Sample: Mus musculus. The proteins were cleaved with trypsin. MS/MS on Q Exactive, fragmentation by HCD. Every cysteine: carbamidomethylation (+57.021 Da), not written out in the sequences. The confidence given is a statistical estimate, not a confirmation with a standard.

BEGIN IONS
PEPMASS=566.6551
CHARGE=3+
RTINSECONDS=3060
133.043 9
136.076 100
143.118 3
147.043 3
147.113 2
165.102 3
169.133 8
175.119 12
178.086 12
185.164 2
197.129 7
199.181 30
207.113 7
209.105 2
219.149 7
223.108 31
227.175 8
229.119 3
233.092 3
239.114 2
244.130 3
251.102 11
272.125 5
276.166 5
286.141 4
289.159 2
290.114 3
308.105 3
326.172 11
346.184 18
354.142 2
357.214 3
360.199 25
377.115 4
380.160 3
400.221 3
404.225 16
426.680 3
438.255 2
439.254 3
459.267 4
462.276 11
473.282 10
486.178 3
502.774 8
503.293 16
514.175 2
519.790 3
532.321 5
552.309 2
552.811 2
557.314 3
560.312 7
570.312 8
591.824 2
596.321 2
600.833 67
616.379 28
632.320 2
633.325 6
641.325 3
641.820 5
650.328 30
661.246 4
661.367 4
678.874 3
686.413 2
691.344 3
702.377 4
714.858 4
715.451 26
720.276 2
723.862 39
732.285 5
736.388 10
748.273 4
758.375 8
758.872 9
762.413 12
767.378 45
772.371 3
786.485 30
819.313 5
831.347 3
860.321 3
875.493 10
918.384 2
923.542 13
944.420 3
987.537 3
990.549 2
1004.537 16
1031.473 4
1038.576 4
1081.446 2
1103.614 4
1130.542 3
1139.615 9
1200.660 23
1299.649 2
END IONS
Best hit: IIDGVPVEITEKQTR
Confidence: high
Could also be: none found
Elemental formula: C74H128N20O25
Calculated monoisotopic mass: 1696.9359 Da
Mass error: +4.4 ppm
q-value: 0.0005
Protein: Periostin (Postn, Q62009)
Taxon: Mus musculus
Measured neutral mass: 1696.943 Da
Residues whose order the peaks leave open: G4-V5
Peak annotations: 175.119 (y1); 199.181 (a2); 227.175 (b2); 272.125 (int DGV); 276.166 (y2); 286.141 (int IDG); 326.172 (int PVE); 404.225 (y3); 438.255 (y7(2+)); 439.254 (int PVEI); 502.774 (y8(2+)); 532.321 (y4); 552.309 (y9(2+)); 552.811 (y9(2+) M+1); 591.824 (y10-H2O(2+)); 600.833 (y10(2+)); 661.367 (y5); 678.874 (y12(2+)); 736.388 (y13(2+)); 762.413 (y6); 875.493 (y7); 1004.537 (y8); 1103.614 (y9); 1200.660 (y10)
Another precursor seems to contribute: YSFCTDHAVLVQTR (3+, m/z 566.28): 251.102 (b2); 503.293 (y4); 616.379 (y5); 715.451 (y6); 786.485 (y7); 923.542 (y8); 1038.576 (y9); 1081.446 (b9); 1139.615 (y10); 1299.649 (y11)